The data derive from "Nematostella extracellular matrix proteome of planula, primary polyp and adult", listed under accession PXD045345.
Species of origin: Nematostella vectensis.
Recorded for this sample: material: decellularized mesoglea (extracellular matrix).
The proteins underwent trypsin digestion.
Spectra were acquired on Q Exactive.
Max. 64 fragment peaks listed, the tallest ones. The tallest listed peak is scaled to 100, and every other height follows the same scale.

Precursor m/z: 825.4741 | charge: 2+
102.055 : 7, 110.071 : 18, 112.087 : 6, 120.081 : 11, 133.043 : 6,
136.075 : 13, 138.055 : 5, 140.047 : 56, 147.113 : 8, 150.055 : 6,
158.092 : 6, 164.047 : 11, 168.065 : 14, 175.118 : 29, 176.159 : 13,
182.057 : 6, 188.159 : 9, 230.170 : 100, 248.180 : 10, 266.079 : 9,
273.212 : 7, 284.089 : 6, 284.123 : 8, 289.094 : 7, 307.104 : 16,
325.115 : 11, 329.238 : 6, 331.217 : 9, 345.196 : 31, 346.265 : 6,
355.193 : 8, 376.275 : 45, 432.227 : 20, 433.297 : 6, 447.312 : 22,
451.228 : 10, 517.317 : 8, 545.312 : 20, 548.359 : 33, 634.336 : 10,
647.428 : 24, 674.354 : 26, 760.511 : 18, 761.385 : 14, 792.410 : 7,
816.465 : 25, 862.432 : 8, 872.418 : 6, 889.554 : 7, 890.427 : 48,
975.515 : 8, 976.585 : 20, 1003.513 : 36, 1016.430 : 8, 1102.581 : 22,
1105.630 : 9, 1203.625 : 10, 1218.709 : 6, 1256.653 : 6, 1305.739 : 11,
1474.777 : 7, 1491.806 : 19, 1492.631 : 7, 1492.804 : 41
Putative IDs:
  (+229.16)-DSLQ(+0.98)SEIVTAK(+229.16), 0.99
Formula: C66[13C]8H126N14[15N]2O25
Calculated mass: 1648.9289 Da
Precursor mass error: +2.9 ppm
Matched intensity: 58%
Protein match: Adenylyl cyclase-associated protein (NEMVEDRAFT_v1g161560, A7RQH5)
Location: 411-421
Neutral mass: 1648.934 Da
Peaks accounted for:
- cleaved tag, 230.17
- b6, 890.43
- y1, 376.28
- b7, 1003.51
- y3, 548.36
- b1, 345.20
- b4, 674.35
- prec-H2O++, 816.47
- y4, 647.43
- y2, 447.31
- b8, 1102.58
- b3, 545.31
- y7, 976.59
- b2, 432.23
- y5, 760.51
- b5, 761.39
- y10, 1305.74
- b9, 1203.63
- y8, 1105.63
- a6, 862.43
- a3, 517.32
- a7, 975.52
- y6, 889.55
- imm E, 102.06
- b6-H2O, 872.42
- y9, 1218.71
- b10-H2O, 1256.65